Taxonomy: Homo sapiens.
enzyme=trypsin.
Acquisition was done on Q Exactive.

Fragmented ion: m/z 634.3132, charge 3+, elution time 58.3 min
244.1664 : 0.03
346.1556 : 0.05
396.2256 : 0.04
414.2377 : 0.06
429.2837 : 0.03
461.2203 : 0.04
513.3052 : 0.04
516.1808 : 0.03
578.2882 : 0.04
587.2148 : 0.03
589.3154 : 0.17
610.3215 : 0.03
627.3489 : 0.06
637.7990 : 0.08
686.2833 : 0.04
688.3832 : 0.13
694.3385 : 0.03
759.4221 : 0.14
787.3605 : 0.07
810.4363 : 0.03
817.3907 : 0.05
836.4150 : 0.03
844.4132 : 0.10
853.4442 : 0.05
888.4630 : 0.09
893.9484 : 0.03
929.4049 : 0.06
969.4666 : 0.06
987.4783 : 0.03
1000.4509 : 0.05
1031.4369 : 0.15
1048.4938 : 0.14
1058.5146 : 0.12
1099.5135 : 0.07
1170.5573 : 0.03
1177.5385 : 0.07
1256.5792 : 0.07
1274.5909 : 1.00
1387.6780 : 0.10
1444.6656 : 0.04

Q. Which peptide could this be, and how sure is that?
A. [+43.0058]-AVGDKLPEC[+57.0215]EAVC[+57.0215]GKPK - 90%

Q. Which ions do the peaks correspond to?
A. 244.1664: y2 +PK; 429.2837: y4 +GK; 589.3154: y5 +C[+57.0215]; 688.3832: y6 +V; 759.4221: y7 +A; 888.4630: y8 +E; 1048.4938: y9 +C[+57.0215]; 1177.5385: y10 +E; 1274.5909: y11 +P; 637.7990: y11 2+; 1387.6780: y12 +L; 694.3385: y12 2+; 844.4132: y15 2+ +GDK; 893.9484: y16 2+ +V; 627.3489: b6; 853.4442: b8 +PE; 1256.5792: y11-H2O; 610.3215: b6-NH3; 836.4150: b8-NH3; 346.1556: int(C[+57.0215]GK); 414.2377: int(GDKL); 516.1808: int(PEC[+57.0215]E); 587.2148: int(PEC[+57.0215]EA); 686.2833: int(PEC[+57.0215]EAV)

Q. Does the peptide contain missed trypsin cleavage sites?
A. 1 found, after K5.

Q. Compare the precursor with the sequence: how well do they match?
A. From the calculated m/z, 634.3134, an error of -0.3 ppm follows.